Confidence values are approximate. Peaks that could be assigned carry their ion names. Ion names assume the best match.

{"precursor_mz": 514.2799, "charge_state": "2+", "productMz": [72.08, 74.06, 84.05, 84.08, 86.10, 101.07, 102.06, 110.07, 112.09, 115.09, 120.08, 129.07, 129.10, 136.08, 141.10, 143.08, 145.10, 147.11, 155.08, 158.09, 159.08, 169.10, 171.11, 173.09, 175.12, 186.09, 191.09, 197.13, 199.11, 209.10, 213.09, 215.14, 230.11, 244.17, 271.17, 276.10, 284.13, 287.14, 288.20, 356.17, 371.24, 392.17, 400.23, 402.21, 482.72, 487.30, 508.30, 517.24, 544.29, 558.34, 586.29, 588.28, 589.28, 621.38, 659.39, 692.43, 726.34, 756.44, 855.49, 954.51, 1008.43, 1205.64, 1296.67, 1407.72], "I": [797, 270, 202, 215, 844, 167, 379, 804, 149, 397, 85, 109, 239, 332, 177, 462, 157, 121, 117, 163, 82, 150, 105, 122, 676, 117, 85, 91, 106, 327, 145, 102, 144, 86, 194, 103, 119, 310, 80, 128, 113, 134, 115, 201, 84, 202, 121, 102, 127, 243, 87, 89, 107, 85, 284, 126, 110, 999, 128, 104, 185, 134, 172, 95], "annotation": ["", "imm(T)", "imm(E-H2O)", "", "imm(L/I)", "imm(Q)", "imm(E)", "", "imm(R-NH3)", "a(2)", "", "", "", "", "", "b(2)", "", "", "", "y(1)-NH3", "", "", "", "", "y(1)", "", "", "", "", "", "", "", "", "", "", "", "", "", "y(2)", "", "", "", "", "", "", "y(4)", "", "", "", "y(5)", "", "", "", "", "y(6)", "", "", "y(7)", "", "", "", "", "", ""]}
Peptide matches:
1. AAEPTAAQLR | very strong, 99%
Molecular formula: C43H74N14O15
Precursor mass error: -0.5 ppm
Intensity explained: 41%
Bonds covered: 7 of 9
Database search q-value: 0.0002
Protein: 1-pyrroline-5-carboxylate dehydrogenase (rocA2, A0ABY3Z2W0)
Position in protein: 2-11

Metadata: Species: Streptomyces rimosus subsp. rimosus. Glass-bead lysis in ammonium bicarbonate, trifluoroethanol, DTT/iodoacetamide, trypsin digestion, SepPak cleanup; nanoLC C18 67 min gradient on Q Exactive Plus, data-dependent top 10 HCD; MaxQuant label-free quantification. Protease: trypsin. Where isotope peaks gave a fragment's charge, it was converted to its singly charged m/z.